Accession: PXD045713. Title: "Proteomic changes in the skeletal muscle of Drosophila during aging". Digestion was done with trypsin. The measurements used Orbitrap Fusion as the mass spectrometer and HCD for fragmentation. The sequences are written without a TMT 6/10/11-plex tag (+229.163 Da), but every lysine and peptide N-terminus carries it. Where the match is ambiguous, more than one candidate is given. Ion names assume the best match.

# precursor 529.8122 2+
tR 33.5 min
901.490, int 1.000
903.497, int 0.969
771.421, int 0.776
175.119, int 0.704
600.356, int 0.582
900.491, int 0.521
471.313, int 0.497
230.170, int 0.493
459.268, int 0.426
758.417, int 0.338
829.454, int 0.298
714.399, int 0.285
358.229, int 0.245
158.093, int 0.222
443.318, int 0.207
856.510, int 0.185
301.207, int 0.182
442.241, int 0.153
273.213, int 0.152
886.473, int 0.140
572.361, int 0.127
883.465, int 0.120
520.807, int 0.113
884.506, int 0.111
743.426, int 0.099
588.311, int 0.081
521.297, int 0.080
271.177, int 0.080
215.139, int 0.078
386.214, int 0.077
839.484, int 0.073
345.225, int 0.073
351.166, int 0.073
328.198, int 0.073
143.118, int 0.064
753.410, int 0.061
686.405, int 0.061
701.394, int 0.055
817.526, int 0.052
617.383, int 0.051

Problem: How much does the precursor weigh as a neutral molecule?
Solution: The calculation (m/z − 1.00728) × 2 returns 1057.610 Da.

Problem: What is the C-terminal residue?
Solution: The residue is arginine (R).

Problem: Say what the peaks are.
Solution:
175.12: y1
345.23: y3
459.27: y4
588.31: y5
701.39: y6
758.42: y7
301.21: b1
358.23: b2
471.31: b3
600.36: b4
714.40: b5
771.42: b6
884.51: b7
158.09: y1-NH3
271.18: y2-NH3
328.20: y3-NH3
442.24: y4-NH3
753.41: b6-H2O
273.21: a1
443.32: a3
572.36: a4
686.41: a5
743.43: a6
856.51: a7
520.81: p-H2O 2+
521.30: p-NH3 2+
230.17: cleaved tag

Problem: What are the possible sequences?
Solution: AGIENGLR, probability 99%

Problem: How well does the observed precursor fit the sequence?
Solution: Taking 529.8114 as the calculated m/z, the error equals +1.5 ppm.

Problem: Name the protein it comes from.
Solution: Probable hydroxyacid-oxoacid transhydrogenase, mitochondrial (T3dh, Q9W265), residues 411 to 418; it is shared, with other genes numbering 1.

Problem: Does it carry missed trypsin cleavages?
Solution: No.

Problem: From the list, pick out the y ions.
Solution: y1, y3, y4, y5, y6 and y7.